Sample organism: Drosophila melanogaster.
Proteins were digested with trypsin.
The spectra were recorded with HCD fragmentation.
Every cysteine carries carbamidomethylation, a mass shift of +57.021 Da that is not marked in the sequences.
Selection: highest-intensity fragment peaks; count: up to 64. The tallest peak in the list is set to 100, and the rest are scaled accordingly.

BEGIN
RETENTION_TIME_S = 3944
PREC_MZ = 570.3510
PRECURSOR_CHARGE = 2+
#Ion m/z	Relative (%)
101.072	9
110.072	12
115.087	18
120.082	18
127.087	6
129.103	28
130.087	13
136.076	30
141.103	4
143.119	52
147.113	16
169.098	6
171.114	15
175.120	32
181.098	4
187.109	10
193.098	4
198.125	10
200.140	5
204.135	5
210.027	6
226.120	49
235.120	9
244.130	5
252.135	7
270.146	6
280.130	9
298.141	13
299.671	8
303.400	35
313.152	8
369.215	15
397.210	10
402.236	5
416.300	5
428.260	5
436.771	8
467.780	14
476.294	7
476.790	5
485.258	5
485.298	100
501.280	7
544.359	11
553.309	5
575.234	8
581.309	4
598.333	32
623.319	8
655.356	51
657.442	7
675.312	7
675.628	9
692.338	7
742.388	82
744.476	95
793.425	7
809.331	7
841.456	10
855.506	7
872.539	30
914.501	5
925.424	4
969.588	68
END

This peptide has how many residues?
Peptide length = 10 residues.

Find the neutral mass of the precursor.
1138.687 Da = 2 × (m/z − 1.00728).

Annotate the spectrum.
Q immonium (101.072); a2 (143.119); b2 (171.114); y1 (175.120); internal-PQ-CO (198.125); internal-PQ (226.120); internal-PQS (313.152); y3 (416.300); y7-NH3++ (428.260); y7++ (436.771); y8-H2O++ (476.294); y8++ (485.298); y4 (544.359); y5 (657.442); y6 (744.476); y7-NH3 (855.506); y7 (872.539); y8 (969.588)

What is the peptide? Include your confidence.
AVPQSIQLKR
Confidence: confident